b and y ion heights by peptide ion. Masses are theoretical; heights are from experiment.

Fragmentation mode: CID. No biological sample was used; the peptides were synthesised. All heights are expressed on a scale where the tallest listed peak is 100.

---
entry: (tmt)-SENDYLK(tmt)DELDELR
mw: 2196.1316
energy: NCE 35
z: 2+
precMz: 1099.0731
peak_mz: [417.246, 445.217, 446.245, 532.273, 560.288, 645.357, 675.315, 680.388, 712.377, 761.919, 774.399, 776.898, 819.433, 833.440, 838.378, 876.454, 889.426, 890.954, 940.976, 951.462, 955.475, 1012.017, 1246.684, 1308.720, 1359.768, 1423.747, 1522.831, 1552.790, 1637.858, 1751.901, 1780.901, 1880.944, 1909.943]
intensity: [47, 5, 7, 3, 7, 11, 99, 4, 10, 61, 98, 4, 6, 7, 10, 23, 23, 10, 12, 24, 10, 22, 14, 21, 16, 100, 72, 14, 6, 7, 42, 5, 15]
ann: ["y3+", "y7++", "b2+", "y4+", "b3+", "y5+", "b4+", "y9++", "b8++", "y10++", "y6+", "b9++", "y11++", "b10++", "b5+", "y12++", "y7+", "b11++", "y13++", "b6+", "b12++", "b13++", "y8+", "b7+", "y9+", "b8+", "y10+", "b9+", "y11+", "y12+", "b11+", "y13+", "b12+"]

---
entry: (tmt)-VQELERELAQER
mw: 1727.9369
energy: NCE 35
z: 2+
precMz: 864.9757
peak_mz: [329.239, 432.220, 451.246, 457.297, 492.787, 503.257, 557.309, 572.309, 586.340, 613.851, 616.341, 636.831, 649.369, 699.424, 700.860, 713.399, 745.384, 777.920, 828.466, 901.485, 984.568, 1030.528, 1113.610, 1143.612, 1226.694, 1272.654, 1297.731, 1400.713, 1425.790, 1554.833]
intensity: [19, 7, 2, 20, 13, 15, 9, 4, 46, 6, 44, 11, 6, 35, 24, 39, 39, 76, 100, 35, 13, 2, 35, 26, 9, 2, 11, 7, 15, 76]
ann: ["b1+", "y3+", "y7++", "b2+", "b6++", "y4+", "b7++", "y9++", "b3+", "b8++", "y5+", "y10++", "b9++", "b4+", "y11++", "b10++", "y6+", "b11++", "b5+", "y7+", "b6+", "y8+", "b7+", "y9+", "b8+", "y10+", "b9+", "y11+", "b10+", "b11+"]

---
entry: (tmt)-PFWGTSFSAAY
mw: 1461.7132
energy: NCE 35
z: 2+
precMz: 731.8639
peak_mz: [253.118, 324.155, 411.187, 474.291, 558.256, 645.288, 660.371, 717.392, 803.357, 818.440, 905.472, 989.436, 1052.540, 1139.572, 1210.609, 1281.646]
intensity: [14, 7, 21, 55, 7, 10, 100, 21, 10, 24, 21, 17, 28, 10, 34, 14]
ann: ["y2+", "y3+", "y4+", "b2+", "y5+", "y6+", "b3+", "b4+", "y8+", "b5+", "b6+", "y9+", "b7+", "b8+", "b9+", "b10+"]

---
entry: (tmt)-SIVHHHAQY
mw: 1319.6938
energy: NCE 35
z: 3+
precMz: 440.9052
peak_mz: [182.081, 310.140, 317.202, 328.151, 333.710, 381.177, 396.680, 402.240, 430.286, 470.769, 502.757, 506.288, 518.236, 529.355, 570.317, 655.295, 666.414, 803.473]
intensity: [17, 5, 1, 3, 6, 100, 7, 13, 14, 20, 1, 40, 3, 11, 47, 5, 5, 3]
ann: ["y1+", "y2+", "b1+", "y5++", "b4++", "y3+", "y6++", "b5++", "b2+", "b6++", "y8++", "b7++", "y4+", "b3+", "b8++", "y5+", "b4+", "b5+"]

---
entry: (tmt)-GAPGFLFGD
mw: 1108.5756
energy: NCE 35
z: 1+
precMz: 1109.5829
peak_mz: [338.135, 358.229, 451.219, 455.282, 512.303, 598.287, 655.309, 659.371, 752.361, 772.456, 823.398, 919.524, 976.545]
intensity: [1, 23, 1, 3, 12, 1, 2, 68, 100, 90, 18, 97, 47]
ann: ["y3+", "b2+", "y4+", "b3+", "b4+", "y5+", "y6+", "b5+", "y7+", "b6+", "y8+", "b7+", "b8+"]

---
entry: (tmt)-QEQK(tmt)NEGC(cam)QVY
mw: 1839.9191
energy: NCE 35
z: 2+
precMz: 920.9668
peak_mz: [358.229, 487.271, 543.819, 608.340, 615.330, 636.851, 716.866, 780.896, 830.430, 869.346, 972.588, 1086.631, 1215.673, 1226.604, 1272.695, 1354.662, 1432.725, 1483.705]
intensity: [3, 7, 4, 18, 3, 3, 12, 74, 100, 1, 3, 3, 4, 4, 2, 4, 2, 3]
ann: ["b1+", "b2+", "b5++", "b6++", "b3+", "b7++", "b8++", "b9++", "b10++", "y7+", "b4+", "b5+", "b6+", "y8+", "b7+", "y9+", "b8+", "y10+"]

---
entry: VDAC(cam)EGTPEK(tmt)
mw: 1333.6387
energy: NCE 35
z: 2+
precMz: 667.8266
peak_mz: [286.140, 376.276, 445.245, 446.170, 505.318, 525.260, 560.779, 575.213, 602.371, 618.292, 632.234, 703.419, 733.282, 760.440, 889.483, 959.378]
intensity: [1, 7, 1, 2, 3, 6, 5, 8, 100, 4, 8, 8, 21, 15, 6, 2]
ann: ["b3+", "y1+", "y6++", "b4+", "y2+", "y7++", "y8++", "b5+", "y3+", "y9++", "b6+", "y4+", "b7+", "y5+", "y6+", "b9+"]

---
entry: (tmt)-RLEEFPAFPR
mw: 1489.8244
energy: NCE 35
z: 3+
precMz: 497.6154
peak_mz: [175.119, 193.639, 250.181, 272.172, 294.169, 314.703, 367.703, 379.224, 386.271, 419.240, 452.758, 490.277, 501.285, 536.803, 587.330, 610.337, 628.398, 658.864, 734.398, 757.441, 863.441, 904.509, 992.484, 1072.599, 1105.568, 1219.667]
intensity: [6, 7, 4, 8, 31, 38, 3, 91, 2, 16, 39, 24, 8, 46, 100, 84, 2, 9, 34, 5, 11, 8, 2, 6, 2, 2]
ann: ["y1+", "b1++", "b2++", "y2+", "y5++", "b3++", "y6++", "b4++", "b1+", "y3+", "b5++", "y4+", "b6++", "b7++", "y5+", "b8++", "b3+", "b9++", "y6+", "b4+", "y7+", "b5+", "y8+", "b7+", "y9+", "b8+"]

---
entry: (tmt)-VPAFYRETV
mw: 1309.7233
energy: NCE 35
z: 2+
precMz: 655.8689
peak_mz: [329.239, 482.284, 491.753, 497.328, 546.806, 597.329, 644.397, 667.341, 807.460, 814.409, 885.446, 982.499]
intensity: [33, 10, 2, 2, 6, 5, 6, 1, 4, 2, 2, 100]
ann: ["b1+", "b6++", "y8++", "b3+", "b7++", "b8++", "b4+", "y5+", "b5+", "y6+", "y7+", "y8+"]

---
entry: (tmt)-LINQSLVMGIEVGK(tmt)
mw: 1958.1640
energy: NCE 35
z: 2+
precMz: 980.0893
peak_mz: [343.254, 376.276, 433.297, 456.338, 531.315, 532.366, 570.381, 587.857, 661.408, 695.402, 698.440, 752.424, 774.492, 785.472, 808.966, 831.514, 898.556, 962.554, 997.624, 1061.623, 1128.665, 1174.707, 1185.686, 1261.739, 1298.770, 1389.797, 1427.813, 1503.840, 1526.881, 1583.903, 1616.924]
intensity: [21, 17, 40, 29, 2, 35, 25, 10, 31, 1, 32, 1, 14, 38, 2, 73, 58, 100, 59, 59, 43, 22, 17, 33, 22, 13, 30, 35, 20, 10, 22]
ann: ["b1+", "y1+", "y2+", "b2+", "y8++", "y3+", "b3+", "y9++", "y4+", "y11++", "b4+", "y12++", "y5+", "b5+", "y13++", "y6+", "b6+", "y7+", "b7+", "y8+", "b8+", "y9+", "b9+", "y10+", "b10+", "y11+", "b11+", "y12+", "b12+", "b13+", "y13+"]

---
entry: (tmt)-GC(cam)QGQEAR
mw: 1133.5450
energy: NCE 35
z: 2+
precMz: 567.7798
peak_mz: [175.119, 246.156, 287.192, 375.199, 424.688, 447.222, 503.257, 560.279, 575.281, 632.302, 688.337, 760.361, 848.368, 889.404, 960.441]
intensity: [9, 54, 2, 3, 2, 10, 2, 6, 11, 13, 4, 22, 5, 100, 24]
ann: ["y1+", "y2+", "b1+", "y3+", "y7++", "b2+", "y4+", "y5+", "b3+", "b4+", "y6+", "b5+", "y7+", "b6+", "b7+"]

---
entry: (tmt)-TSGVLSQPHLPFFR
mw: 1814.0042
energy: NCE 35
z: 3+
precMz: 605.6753
peak_mz: [175.119, 235.132, 322.187, 331.218, 457.256, 469.256, 475.271, 564.801, 566.309, 574.340, 625.359, 670.877, 679.393, 687.424, 699.388, 742.904, 747.419, 774.456, 816.452, 820.954, 902.514, 913.504, 1041.563, 1128.595]
intensity: [1, 22, 2, 1, 2, 5, 8, 6, 100, 55, 25, 1, 42, 38, 1, 3, 7, 18, 17, 8, 56, 68, 2, 2]
ann: ["y1+", "y3++", "y2+", "b1+", "y7++", "y3+", "b3+", "y9++", "y4+", "b4+", "b10++", "y11++", "y5+", "b5+", "y12++", "y13++", "b12++", "b6+", "y6+", "b13++", "b7+", "y7+", "y8+", "y9+"]

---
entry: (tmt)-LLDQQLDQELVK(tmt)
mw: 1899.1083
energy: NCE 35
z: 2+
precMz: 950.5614
peak_mz: [343.254, 376.276, 456.338, 475.344, 571.365, 588.428, 699.424, 717.471, 827.482, 845.529, 940.567, 960.556, 1055.593, 1073.640, 1183.652, 1201.699, 1312.695, 1329.758, 1425.779, 1444.785, 1524.847, 1557.869]
intensity: [15, 33, 15, 15, 100, 24, 16, 11, 34, 59, 9, 15, 75, 18, 12, 10, 57, 43, 20, 17, 29, 15]
ann: ["b1+", "y1+", "b2+", "y2+", "b3+", "y3+", "b4+", "y4+", "b5+", "y5+", "b6+", "y6+", "b7+", "y7+", "b8+", "y8+", "b9+", "y9+", "b10+", "y10+", "b11+", "y11+"]